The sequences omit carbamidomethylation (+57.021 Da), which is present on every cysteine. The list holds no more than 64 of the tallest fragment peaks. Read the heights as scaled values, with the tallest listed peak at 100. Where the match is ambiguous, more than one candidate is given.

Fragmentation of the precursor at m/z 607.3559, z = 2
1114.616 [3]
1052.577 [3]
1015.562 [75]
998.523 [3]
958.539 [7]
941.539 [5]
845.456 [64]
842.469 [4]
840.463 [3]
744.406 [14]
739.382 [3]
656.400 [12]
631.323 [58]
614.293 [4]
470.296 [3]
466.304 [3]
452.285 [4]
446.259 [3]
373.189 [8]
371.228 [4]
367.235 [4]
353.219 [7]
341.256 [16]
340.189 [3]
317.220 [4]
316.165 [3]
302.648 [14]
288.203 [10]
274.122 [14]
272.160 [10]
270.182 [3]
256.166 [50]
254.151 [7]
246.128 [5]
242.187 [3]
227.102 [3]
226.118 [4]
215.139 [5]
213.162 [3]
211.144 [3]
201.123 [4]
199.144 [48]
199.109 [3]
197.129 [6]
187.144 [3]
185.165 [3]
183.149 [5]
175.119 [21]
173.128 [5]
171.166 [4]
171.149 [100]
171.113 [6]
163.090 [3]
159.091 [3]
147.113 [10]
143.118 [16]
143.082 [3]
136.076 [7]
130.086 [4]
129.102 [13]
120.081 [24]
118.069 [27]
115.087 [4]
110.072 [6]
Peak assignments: [(175.12, "y(1) +R"), (631.32, "y(5)"), (316.17, "y(5) 2+"), (744.41, "y(6) +L"), (845.46, "y(7) +T"), (958.54, "y(8) +I"), (1015.56, "y(9) +G"), (199.14, "b(2) +VV"), (256.17, "b(3) +G"), (470.30, "b(5) +IT"), (614.29, "y(5)-NH3"), (452.29, "b(5)-H2O"), (171.15, "a(2)"), (143.12, "internal GI-CO"), (171.11, "internal GI"), (183.15, "internal LP-CO"), (187.14, "internal IT-CO"), (197.13, "internal PV"), (211.14, "internal LP"), (215.14, "internal IT"), (254.15, "internal GIT-H2O"), (270.18, "internal VGI"), (272.16, "internal GIT"), (371.23, "internal VGIT")]
Hits:
1) VVGITLPVMER, 0.99
Elemental formula: C54H96N14O15S | Calculated mass: 1212.6900 Da | Error: +5.9 ppm | Bonds covered: 6 of 10 | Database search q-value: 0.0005 | From protein: polyribonucleotide nucleotidyltransferase (LOC100824934, I1H3D7) | Protein's organism: Brachypodium distachyon

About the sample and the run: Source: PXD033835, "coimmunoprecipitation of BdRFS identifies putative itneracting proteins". Organism of origin: Brachypodium distachyon. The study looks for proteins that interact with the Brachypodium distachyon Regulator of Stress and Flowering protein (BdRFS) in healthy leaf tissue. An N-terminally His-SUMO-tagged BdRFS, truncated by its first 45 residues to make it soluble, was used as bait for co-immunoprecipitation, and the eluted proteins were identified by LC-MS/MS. Sample conditions: material: leaf; health: healthy; extract: co-immunoprecipitation eluate, in-gel trypsin digest. The peptides come from proteins digested with trypsin. Precursors were fragmented using HCD; instrument: Q Exactive HF.